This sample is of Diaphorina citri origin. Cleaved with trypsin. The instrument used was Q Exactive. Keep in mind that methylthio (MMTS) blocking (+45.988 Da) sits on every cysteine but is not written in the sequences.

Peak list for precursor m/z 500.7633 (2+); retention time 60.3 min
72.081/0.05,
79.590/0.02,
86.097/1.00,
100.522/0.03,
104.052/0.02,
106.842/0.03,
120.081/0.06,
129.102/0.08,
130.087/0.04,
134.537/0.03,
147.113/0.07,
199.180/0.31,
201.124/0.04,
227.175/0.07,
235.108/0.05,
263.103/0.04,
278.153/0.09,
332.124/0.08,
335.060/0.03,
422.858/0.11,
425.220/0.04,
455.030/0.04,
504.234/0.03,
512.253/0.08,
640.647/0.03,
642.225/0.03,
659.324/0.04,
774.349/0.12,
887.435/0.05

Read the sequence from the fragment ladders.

Precursor neutral mass is 999.512 Da (m/z 500.7633, charge state 2+).

y ladder (C-terminus first), start = water + proton (19.018):
y1 147.113: +128.095 = K
y2 278.153: +131.040 = M
y3 425.220: +147.067 = F
y4 512.253: +87.033 = S
y5 659.324: +147.071 = F
y6 774.349: +115.025 = D
y7 887.435: +113.086 = L/I
MH+ minus the last y ion: 113.08 = L/I

Calculated mass 999.510 Da; matched peptide ILDFSFMK. Caveat: nothing in these steps tells L from I.

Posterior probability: 99%
Ion assignments: 86.097 [imm L/I], 104.052 [imm M], 120.081 [imm F], 129.102 [y1-H2O], 130.087 [y1-NH3], 147.113 [y1], 199.180 [a2], 227.175 [b2], 235.108 [int(FS)], 263.103 [int(DF)], 278.153 [y2], 425.220 [y3], 512.253 [y4], 659.324 [y5], 774.349 [y6], 887.435 [y7]